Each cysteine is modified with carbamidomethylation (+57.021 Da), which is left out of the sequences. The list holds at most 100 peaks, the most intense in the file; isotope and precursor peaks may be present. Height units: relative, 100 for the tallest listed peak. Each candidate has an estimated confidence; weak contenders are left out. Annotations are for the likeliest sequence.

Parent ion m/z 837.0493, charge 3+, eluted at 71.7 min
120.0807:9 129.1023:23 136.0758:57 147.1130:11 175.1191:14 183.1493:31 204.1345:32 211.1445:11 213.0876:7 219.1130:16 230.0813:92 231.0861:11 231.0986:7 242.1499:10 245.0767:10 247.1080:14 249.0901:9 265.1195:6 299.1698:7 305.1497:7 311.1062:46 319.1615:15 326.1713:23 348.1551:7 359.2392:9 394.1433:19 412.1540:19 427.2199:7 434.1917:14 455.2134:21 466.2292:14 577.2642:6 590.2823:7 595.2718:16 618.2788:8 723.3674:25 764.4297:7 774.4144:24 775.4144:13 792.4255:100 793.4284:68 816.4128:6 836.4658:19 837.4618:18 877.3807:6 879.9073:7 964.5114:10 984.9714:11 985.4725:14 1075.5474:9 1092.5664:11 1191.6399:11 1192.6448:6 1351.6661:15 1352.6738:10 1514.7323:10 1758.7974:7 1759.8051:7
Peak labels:
Imm-F 120.08
y1-H2O 129.10
Imm-Y 136.08
y1 147.11
int. PI-CO 183.15
y2 204.13
int. PI 211.14
int. TE-H2O 213.09
int. TE 231.10
int. QL 242.15
int. DE 245.08
b2-CH4SO 247.11
int. M[Oxidation]T 249.09
b2 311.11
y3 319.16
int. PID 326.17
b3-CH4SO 348.16
b3-H2O 394.14
b3 412.15
int. EPID 455.21
y4 466.23
y5-H2O 577.26
y5 595.27
int. PIDEY 618.28
y6 723.37
y14^2 879.91
y8 964.51
y16^2 984.97
y16^2 M+1 985.47
y9-NH3 1075.55
y9 1092.57
y10 1191.64
y10 M+1 1192.64
y11 1351.67
y11 M+1 1352.67
y12 1514.73
y14 1758.80
y14 M+1 1759.81
Proposed sequence: YM[Oxidation]TEPIDEYCVQQLKEFDGK
Certainty: very strong
Modifications: oxidation on M2 | Chemical formula: C110H165N25O38S2 | Error: +2.9 ppm | Matched intensity: 56% | Order taken from the database: Y1-M2, P5-I6, D7-E8, Q13-L14

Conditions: Sampled organism(s): Homo sapiens. Conditions of this sample: clinical group: histologically normal; time: fetal; material: liver; extract: basic reversed-phase peptide fractionation; method: basic reversed-phase fractionation, LTQ Orbitrap Elite; fraction: 13. The data were collected using HCD fragmentation.